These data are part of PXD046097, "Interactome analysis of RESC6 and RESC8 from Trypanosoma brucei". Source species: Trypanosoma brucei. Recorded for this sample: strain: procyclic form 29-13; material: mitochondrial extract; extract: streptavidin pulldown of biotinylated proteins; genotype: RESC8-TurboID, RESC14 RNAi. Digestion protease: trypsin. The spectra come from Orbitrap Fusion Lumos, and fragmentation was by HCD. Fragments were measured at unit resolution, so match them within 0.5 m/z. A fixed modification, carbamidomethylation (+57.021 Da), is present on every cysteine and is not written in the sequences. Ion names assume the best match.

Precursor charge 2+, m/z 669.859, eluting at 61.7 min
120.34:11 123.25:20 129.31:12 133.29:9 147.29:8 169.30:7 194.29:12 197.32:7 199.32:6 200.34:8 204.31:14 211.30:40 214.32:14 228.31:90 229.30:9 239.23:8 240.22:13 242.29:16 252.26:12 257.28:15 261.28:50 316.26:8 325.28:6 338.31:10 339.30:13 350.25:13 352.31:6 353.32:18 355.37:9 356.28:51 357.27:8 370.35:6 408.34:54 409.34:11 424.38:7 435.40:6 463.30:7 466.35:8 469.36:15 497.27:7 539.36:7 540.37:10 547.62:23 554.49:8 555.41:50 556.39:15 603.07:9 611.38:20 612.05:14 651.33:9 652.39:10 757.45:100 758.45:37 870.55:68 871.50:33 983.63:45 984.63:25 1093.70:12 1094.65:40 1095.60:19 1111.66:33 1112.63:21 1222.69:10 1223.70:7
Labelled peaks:
ion	m/z
y1 +K	147.29
y2 +G	204.31
y3 +G	261.28
y4 +F	408.34
y5 +F	555.41
y7 +SD	757.45
y8 +I	870.55
y9 +L	983.63
y10 +Q	1111.66
b2 +VQ	228.31
b3 +Q	356.28
b4 +L	469.36
y7-H2O++	370.35
y10-H2O	1093.70
y10-NH3	1094.65
y11-NH3	1222.69
y11-H2O++	611.38
b2-NH3	211.30
b3-H2O	338.31
b3-NH3	339.30
a2	200.34
a5	554.49
y6-H2O or b6-NH3	652.39
b3 13C	357.27
y4 13C	409.34
y5 13C	556.39
y7 13C	758.45
y8 13C	871.50
y9 13C	984.63
y10-NH3 13C	1095.60
y10 13C	1112.63
y11-NH3 13C	1223.70
Top hit: VQQLISDFFGGK
ID confidence: 0.99
Modifications: none | Molecular formula: C62H95N15O18 | Calculated mass: 1337.6980 Da | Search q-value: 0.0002 | Protein's organism: Trypanosoma brucei | Precursor neutral mass: 1337.703 Da